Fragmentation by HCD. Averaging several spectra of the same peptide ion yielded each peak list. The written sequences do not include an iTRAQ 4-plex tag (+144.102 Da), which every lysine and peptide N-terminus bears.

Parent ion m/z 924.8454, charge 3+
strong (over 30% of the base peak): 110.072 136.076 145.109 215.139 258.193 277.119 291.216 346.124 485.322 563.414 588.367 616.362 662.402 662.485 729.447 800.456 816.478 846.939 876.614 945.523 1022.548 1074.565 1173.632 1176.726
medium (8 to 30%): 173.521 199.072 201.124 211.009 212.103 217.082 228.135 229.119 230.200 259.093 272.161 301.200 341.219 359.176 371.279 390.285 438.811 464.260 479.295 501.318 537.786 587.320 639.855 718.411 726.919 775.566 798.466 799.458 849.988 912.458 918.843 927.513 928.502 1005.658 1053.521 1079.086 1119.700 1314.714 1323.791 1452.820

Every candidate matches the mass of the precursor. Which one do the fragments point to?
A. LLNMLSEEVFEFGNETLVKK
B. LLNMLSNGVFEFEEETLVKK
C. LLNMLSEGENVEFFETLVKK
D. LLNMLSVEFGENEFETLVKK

Choose A, LLNMLSEEVFEFGNETLVKK. Ion matches (b and y): 26 for A, 15 for B, 16 for C and 15 for D.

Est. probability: 99%
Labelled peaks:
- whole tag, 145.109
- int SE-H2O, 199.072
- int LS, 201.124
- int TL, 215.139
- int SE, 217.082
- int LN, 228.135
- int EV, 229.119
- a1, 230.200
- b1, 258.193
- int EE, 259.093
- int FE, 277.119
- y1, 291.216
- int SEE, 346.124
- int LNM, 359.176
- b2, 371.279
- y5²⁺, 438.811
- b3, 485.322
- y2, 563.414
- a4, 588.367
- b4, 616.362
- y9²⁺, 662.402
- y3, 662.485
- y10-NH3²⁺, 718.411
- y10²⁺, 726.919
- b5, 729.447
- y4, 775.566
- b6-H2O, 798.466
- b6-NH3, 799.458
- y11²⁺, 800.456
- b6, 816.478
- y12²⁺, 849.988
- y5, 876.614
- prec-H2O³⁺, 918.843
- b7-H2O, 927.513
- b7-NH3, 928.502
- b7, 945.523
- y6, 1005.658
- y15²⁺, 1022.548
- b8, 1074.565
- y16²⁺, 1079.086
- y7, 1119.700
- b9, 1173.632
- y8, 1176.726
- y9, 1323.791
- y10, 1452.820